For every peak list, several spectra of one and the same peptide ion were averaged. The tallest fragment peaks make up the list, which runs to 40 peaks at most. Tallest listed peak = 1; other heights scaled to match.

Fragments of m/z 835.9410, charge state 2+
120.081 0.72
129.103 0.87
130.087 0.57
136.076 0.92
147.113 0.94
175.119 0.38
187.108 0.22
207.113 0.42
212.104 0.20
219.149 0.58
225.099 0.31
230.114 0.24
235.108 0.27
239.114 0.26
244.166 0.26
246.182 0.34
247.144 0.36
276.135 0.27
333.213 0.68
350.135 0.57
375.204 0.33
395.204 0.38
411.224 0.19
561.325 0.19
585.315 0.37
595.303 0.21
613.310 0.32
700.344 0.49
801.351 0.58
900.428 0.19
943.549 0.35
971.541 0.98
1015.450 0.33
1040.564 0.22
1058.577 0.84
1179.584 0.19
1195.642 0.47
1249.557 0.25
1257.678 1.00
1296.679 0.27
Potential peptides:
1. VFQTHSPVVDS[Formyl]ISVK 0.90
2. VFQTHSPVVDSIS[Formyl]VK 0.10
Same sequence; the site is what is uncertain.
Elemental formula: C75H119N19O24
Matched intensity: 65%
Source protein: Large ribosomal subunit protein bL19 (rplS, P0A7K6)
Protein's organism: Escherichia coli
Residues whose order the peaks leave open: V1-F2, P7-D10, S11-I12
Annotation, assuming the first:
120.081 0.72 "Imm-F"
129.103 0.87 "y1-H2O+"
130.087 0.57 "y1-NH3+"
136.076 0.92 "unknown"
147.113 0.94 "y1+"
175.119 0.38 "unknown"
187.108 0.22 "internal SV"
207.113 0.42 "unknown"
212.104 0.20 "internal QT-H2O"
219.149 0.58 "a2+"
225.099 0.31 "internal HS"
230.114 0.24 "internal QT"
235.108 0.27 "unknown"
239.114 0.26 "internal TH"
244.166 0.26 "unknown"
246.182 0.34 "y2+"
247.144 0.36 "b2+"
276.135 0.27 "internal FQ"
333.213 0.68 "y3+"
350.135 0.57 "unknown"
375.204 0.33 "b3+"
395.204 0.38 "unknown"
411.224 0.19 "internal PVVD"
561.325 0.19 "y5+"
585.315 0.37 "a5+"
595.303 0.21 "b5-H2O+"
613.310 0.32 "b5+"
700.344 0.49 "b6+"
801.351 0.58 "unknown"
900.428 0.19 "unknown"
943.549 0.35 "unknown"
971.541 0.98 "y9+"
1015.450 0.33 "unknown"
1040.564 0.22 "y10-H2O+"
1058.577 0.84 "y10+"
1179.584 0.19 "unknown"
1195.642 0.47 "y11+"
1249.557 0.25 "unknown"
1257.678 1.00 "unknown"
1296.679 0.27 "y12+"

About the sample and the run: The specimen is from Escherichia coli. Fragmentation by HCD.